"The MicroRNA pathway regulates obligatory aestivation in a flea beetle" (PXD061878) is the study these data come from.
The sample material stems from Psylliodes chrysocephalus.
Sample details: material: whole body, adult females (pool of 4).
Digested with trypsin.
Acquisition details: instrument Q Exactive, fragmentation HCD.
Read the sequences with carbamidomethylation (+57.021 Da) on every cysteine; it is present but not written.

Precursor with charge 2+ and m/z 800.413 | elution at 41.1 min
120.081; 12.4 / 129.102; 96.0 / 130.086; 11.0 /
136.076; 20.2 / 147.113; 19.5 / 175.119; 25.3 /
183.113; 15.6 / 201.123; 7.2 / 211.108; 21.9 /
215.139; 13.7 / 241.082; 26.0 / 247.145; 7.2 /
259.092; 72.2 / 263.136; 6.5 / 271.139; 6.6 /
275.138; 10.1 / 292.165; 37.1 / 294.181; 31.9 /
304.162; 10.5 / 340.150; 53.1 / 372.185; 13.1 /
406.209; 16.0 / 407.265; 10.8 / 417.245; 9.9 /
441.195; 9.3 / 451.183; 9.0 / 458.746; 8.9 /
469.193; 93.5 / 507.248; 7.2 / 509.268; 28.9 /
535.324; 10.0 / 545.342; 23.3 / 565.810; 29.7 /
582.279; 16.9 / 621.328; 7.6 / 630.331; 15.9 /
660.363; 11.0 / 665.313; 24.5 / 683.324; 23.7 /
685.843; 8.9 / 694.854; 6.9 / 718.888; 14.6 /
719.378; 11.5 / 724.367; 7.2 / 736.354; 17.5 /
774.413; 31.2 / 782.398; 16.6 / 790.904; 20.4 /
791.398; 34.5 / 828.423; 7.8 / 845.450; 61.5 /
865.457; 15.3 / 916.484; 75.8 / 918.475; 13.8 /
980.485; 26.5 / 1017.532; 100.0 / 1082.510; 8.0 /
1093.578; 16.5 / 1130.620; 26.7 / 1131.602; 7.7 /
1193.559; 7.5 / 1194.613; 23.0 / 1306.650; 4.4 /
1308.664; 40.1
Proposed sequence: YKNTLDCAVQIFK
Confidence in the match: 99%
Competing matches: none in contention
Modified residues: only the fixed ones | Calculated mass: 1598.8127 Da | Matched intensity: 31% | Backbone bonds with an ion: 10 of 12 | Source protein: Citrate transport protein (PSYICH_LOCUS4756, A0A9P0CRV4) | Location: 263-275 | Residues the ladder does not order: C7-V9
Annotation: 120.08 -> Imm-F | 129.10 -> y1-H2O | 130.09 -> y1-NH3 | 136.08 -> Imm-Y | 147.11 -> y1 | 275.14 -> b2-NH3 | 292.17 -> b2 | 294.18 -> y2 | 406.21 -> b3 | 407.27 -> y3 | 535.32 -> y4 | 718.89 -> y12^2+ | 791.40 -> parent-H2O^2+ | 865.46 -> y7 | 980.49 -> y8 | 1093.58 -> y9 | 1193.56 -> b10 | 1194.61 -> y10 | 1306.65 -> b11 | 1308.66 -> y11